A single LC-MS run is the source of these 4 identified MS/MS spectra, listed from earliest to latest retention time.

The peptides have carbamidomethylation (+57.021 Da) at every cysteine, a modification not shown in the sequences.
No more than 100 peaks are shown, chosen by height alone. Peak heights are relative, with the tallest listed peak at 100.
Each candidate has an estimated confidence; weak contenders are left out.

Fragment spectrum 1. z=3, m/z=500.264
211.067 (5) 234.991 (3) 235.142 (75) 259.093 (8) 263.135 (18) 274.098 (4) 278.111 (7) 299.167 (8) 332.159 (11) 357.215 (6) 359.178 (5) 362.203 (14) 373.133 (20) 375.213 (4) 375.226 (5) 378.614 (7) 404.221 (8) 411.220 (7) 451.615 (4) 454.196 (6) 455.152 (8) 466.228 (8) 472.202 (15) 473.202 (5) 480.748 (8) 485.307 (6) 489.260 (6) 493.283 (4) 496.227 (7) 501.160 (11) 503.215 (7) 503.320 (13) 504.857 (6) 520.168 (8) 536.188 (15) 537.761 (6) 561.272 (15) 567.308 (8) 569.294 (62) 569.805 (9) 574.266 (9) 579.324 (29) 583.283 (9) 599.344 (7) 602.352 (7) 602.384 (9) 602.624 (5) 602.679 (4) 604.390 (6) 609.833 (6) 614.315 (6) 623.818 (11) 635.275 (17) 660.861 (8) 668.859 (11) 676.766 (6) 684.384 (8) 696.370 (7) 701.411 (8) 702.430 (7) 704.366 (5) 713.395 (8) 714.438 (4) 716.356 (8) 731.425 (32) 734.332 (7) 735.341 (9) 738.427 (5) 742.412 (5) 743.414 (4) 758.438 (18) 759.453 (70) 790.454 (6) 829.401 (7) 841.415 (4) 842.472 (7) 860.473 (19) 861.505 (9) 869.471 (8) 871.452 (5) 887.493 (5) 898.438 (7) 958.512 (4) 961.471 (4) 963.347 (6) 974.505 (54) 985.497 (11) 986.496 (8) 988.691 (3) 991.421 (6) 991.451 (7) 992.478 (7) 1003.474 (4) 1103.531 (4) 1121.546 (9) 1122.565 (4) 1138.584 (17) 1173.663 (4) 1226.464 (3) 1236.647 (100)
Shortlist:
1. YVVYNEEVKIDK (99%)
Explained intensity: 41%
Species: Flavobacterium johnsoniae
Assignments: y3 (375.226); y4 (503.320); y5 (602.384); y6 (731.425); y7 (860.473); y8 (974.505); y9 2+ (569.294); y10 (1236.647); b2 (263.135); b3 (362.203); y3-H2O (357.215); y4-H2O (485.307); y7-H2O (842.472); y10-H2O 2+ (609.833); a2 (235.142); internal NEE (373.133); internal NEEV (472.202); internal NEEV isotope (473.202)

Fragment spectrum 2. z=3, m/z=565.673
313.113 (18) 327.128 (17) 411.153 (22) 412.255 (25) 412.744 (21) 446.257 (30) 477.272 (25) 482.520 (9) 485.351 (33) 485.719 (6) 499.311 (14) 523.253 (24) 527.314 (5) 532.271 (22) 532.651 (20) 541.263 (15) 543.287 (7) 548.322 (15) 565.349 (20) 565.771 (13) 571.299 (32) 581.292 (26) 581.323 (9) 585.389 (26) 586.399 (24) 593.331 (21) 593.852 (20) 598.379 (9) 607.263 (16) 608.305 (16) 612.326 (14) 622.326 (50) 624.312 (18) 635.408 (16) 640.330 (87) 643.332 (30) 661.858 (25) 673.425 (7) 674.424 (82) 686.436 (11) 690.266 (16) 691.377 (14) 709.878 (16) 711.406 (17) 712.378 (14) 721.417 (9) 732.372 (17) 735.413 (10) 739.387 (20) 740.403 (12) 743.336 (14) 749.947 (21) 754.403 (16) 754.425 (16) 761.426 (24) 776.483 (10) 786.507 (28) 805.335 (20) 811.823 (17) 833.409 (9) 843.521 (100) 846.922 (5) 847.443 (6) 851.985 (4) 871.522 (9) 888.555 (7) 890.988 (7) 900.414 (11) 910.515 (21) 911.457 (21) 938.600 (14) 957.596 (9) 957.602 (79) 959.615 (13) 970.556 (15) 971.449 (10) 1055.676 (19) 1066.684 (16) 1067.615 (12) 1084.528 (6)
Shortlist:
1. VPNDTIVLGLSTPLKK (99%)
Explained intensity: 29%
Species: Flavobacterium johnsoniae
Assignments: y4 (485.351); y6 (673.425); y7 (786.507); y8 (843.521); y10 (1055.676); y12 2+ (635.408); y14 2+ (749.947); y15 3+ (532.651); b6 (640.330); b7 (739.387); y9-H2O (938.600); b6-H2O (622.326); a7 (711.406); internal PND (327.128); internal PNDTI (541.263)

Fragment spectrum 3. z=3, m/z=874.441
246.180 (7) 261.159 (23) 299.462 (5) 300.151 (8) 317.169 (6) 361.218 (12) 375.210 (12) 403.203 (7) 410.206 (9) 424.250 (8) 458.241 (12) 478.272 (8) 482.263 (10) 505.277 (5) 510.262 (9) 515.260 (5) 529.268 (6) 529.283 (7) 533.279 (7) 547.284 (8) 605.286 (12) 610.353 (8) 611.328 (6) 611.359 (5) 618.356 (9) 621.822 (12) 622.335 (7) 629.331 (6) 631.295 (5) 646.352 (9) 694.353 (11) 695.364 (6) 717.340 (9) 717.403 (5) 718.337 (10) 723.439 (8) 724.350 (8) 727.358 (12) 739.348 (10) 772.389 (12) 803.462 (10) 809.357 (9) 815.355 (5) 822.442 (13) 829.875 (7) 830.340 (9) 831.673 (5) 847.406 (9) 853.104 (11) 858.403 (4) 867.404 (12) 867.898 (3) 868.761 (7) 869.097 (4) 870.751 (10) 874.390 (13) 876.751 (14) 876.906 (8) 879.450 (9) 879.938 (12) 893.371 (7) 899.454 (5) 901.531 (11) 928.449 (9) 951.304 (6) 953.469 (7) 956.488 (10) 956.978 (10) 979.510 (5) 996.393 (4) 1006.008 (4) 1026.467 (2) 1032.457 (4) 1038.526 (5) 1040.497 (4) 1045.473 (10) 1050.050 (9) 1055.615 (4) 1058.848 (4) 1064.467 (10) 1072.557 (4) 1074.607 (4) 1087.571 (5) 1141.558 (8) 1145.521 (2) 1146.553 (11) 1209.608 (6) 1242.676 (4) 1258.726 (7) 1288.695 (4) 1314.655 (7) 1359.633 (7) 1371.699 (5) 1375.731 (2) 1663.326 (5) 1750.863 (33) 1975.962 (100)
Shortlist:
1. LFASQVAM[Oxidation]DTAVEAVQIHGGNGYVK (90%)
Explained intensity: 28%
Assignments: y2 (246.180); y7 (694.353); y10 (1072.557); y12 (1242.676); y12 2+ (621.822); y13 (1371.699); y17 2+ (879.450); y19 (1975.962); b2 (261.159); b5 (547.284); b6 (646.352); b7 (717.403); b5-H2O (529.283); b6-NH3 (629.331); b8-NH3 (847.406); parent-CH4SO 3+ (853.104); parent-NH3 3+ (868.761); parent-NH3 3+ isotope (869.097)

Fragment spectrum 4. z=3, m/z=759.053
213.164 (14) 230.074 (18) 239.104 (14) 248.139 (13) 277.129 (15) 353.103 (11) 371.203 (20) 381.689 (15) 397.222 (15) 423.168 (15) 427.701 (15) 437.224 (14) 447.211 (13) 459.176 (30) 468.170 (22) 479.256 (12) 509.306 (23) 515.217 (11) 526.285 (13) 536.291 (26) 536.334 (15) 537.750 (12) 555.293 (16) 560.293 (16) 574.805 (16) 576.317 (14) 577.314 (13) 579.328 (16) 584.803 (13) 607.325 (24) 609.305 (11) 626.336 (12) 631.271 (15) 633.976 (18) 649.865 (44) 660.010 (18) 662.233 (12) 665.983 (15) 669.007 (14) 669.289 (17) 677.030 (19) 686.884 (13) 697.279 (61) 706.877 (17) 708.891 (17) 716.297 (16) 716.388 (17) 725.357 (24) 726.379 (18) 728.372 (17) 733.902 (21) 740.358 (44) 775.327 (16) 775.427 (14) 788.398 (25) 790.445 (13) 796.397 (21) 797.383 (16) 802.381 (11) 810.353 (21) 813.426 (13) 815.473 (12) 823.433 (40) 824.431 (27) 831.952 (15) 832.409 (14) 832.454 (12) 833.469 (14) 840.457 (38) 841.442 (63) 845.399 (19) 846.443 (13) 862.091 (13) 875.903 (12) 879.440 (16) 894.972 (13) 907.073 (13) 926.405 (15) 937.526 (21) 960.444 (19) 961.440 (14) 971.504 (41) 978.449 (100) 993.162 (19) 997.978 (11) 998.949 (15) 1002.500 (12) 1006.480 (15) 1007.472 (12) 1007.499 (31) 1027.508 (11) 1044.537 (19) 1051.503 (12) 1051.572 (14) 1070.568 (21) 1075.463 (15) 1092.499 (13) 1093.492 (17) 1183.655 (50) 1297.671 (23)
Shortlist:
1. VFPIPTNAMVLNPALTQNDGY (90%)
Explained intensity: 27%
Species: Flavobacterium johnsoniae
Assignments: y2 (239.104); y4 (468.170); y6 (697.279); y7 (810.353); y9 (978.449); y10 (1092.499); b8 (840.457); b9 (971.504); b10 (1070.568); b11 (1183.655); b12 (1297.671); y9-H2O (960.444); y10-NH3 (1075.463); b5-H2O (536.334); b8-NH3 (823.433); b8-NH3 isotope (824.431); y9-H2O isotope (961.440)

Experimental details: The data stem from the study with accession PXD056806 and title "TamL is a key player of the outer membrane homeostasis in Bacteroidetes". This one is from Flavobacterium johnsoniae. The sample: medium: CYE medium. Cleaved with trypsin. What were the spectra measured on? timsTOF Pro.